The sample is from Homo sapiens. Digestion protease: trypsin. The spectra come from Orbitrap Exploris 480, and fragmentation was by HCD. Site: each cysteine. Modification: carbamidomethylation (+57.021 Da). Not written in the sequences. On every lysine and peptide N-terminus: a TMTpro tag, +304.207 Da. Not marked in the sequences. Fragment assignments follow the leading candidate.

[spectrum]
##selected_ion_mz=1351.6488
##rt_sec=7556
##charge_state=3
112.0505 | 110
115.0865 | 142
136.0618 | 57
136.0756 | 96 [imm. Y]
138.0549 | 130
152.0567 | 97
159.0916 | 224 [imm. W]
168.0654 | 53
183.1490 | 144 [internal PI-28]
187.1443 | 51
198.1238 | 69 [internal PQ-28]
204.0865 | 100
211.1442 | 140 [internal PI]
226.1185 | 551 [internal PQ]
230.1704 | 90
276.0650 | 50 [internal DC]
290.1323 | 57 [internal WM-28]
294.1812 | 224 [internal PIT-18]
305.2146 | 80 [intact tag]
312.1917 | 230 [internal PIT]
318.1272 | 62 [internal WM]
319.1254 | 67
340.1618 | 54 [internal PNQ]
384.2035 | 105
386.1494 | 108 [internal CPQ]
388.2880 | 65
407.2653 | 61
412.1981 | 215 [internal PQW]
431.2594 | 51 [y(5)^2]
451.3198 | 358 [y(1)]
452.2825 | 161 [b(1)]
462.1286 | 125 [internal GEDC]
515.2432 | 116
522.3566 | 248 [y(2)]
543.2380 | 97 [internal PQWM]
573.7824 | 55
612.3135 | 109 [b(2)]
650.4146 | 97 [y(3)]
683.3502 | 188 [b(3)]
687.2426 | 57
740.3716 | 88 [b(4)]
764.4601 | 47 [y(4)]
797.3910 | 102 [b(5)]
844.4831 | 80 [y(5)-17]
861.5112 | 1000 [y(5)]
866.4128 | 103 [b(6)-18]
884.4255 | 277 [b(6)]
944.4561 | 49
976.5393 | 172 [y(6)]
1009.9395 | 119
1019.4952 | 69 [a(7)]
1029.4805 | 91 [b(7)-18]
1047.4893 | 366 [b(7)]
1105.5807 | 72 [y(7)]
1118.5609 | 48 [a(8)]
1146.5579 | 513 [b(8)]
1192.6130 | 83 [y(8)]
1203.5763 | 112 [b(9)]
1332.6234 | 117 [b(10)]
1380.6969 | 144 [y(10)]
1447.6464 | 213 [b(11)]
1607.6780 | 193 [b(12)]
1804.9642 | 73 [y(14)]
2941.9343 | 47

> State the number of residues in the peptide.
It has 31 residues.

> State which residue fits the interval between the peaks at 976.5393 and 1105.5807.
Measured gap 129.0414 versus residue mass 129.0426: a match to glutamate (E).

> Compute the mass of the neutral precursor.
Using (m/z − 1.00728) × 3, the mass is 4051.925 Da.

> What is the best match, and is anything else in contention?
FCAGGSYVGEDCPQWMVPITISTSEDPNQAK
Match confidence: high